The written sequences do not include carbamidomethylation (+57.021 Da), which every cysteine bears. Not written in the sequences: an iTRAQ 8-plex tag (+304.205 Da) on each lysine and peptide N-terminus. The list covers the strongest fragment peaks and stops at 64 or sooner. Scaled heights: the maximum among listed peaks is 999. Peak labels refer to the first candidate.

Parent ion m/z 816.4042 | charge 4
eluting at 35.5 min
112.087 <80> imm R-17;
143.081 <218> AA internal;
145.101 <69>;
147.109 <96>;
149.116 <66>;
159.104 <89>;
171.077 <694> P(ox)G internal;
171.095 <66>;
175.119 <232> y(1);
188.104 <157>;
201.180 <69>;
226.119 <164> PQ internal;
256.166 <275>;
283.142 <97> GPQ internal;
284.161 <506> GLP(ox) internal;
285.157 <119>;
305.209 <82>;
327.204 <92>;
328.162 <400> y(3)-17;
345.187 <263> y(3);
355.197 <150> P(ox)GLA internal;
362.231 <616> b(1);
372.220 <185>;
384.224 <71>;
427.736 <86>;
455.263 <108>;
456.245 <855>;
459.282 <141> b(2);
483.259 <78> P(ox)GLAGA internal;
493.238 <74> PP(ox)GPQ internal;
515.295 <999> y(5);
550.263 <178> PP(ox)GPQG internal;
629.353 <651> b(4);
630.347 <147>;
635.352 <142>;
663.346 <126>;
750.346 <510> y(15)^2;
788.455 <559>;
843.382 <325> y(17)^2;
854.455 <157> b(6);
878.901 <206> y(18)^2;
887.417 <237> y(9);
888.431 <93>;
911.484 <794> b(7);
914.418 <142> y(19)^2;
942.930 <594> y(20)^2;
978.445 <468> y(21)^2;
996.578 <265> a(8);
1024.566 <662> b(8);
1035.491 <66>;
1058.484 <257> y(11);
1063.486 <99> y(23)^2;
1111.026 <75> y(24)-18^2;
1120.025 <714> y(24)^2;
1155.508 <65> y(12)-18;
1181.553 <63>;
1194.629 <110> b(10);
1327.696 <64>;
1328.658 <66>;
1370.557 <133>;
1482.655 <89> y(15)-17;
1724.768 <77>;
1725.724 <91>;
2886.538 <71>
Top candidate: GPP(ox)GPQGLP(ox)GLAGAAGEP(ox)GRDGNP(ox)GSDGLP(ox)GR (0.75); else something else (0.25)
Precursor neutral mass: 3261.588 Da

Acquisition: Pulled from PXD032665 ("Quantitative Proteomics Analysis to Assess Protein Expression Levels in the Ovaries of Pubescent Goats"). Taxon: Capra hircus. Experimental condition: strain: Anhui white goat; material: ovary; itraq mix: prepubertal and pubertal ovaries. Enzymatic digestion was performed using trypsin. Acquisition instrument: Q Exactive HF.